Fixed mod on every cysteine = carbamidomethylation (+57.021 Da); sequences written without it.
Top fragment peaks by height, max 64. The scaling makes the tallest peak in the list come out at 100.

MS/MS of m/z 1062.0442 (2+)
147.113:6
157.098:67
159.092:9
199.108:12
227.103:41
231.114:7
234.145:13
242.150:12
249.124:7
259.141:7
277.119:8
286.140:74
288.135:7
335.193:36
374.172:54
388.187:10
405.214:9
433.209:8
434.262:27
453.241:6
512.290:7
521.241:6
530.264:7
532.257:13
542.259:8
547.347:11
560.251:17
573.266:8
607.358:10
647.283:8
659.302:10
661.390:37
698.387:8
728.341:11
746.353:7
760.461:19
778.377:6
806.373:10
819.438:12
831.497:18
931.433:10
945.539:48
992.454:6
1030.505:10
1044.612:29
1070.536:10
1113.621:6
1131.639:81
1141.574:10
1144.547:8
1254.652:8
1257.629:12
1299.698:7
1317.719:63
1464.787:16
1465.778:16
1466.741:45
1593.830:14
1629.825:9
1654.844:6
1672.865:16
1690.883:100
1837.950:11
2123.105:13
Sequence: GVEFPEFWSVNAVNIVTSK, firm, 99%
Calculated mass: 2122.0735 Da
Precursor mass error: +0.2 ppm
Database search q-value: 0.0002
Observed mass: 2122.074 Da
Stretches of unproven order: G1-V2
Matched peaks: 147.11 y1; 157.10 b2; 159.09 imm W; 199.11 PE-CO internal; 227.10 PE internal; 234.15 y2; 249.12 EF-CO internal; 277.12 EF internal; 286.14 b3; 335.19 y3; 374.17 EFP internal; 405.21 a4; 433.21 b4; 434.26 y4; 521.24 FPEF internal; 530.26 b5; 547.35 y5; 560.25 PEFW internal; 647.28 PEFWS internal; 659.30 b6; 661.39 y6; 746.35 PEFWSV internal; 760.46 y7; 778.38 a7; 806.37 b7; 831.50 y8; 945.54 y9; 992.45 b8; 1044.61 y10; 1113.62 y11-H2O; 1131.64 y11; 1299.70 y12-H2O; 1317.72 y12; 1464.79 y13; 1465.78 y13+i; 1593.83 y14; 1672.87 y15-H2O; 1690.88 y15; 1837.95 y16

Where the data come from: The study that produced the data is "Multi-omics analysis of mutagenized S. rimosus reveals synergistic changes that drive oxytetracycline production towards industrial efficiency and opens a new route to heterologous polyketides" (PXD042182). The origin of the sample is Streptomyces rimosus subsp. rimosus. Conditions of this sample: material: cells. Protease: trypsin. The measurements were made on Q Exactive HF. Note that fragments of known charge are reported as if singly charged.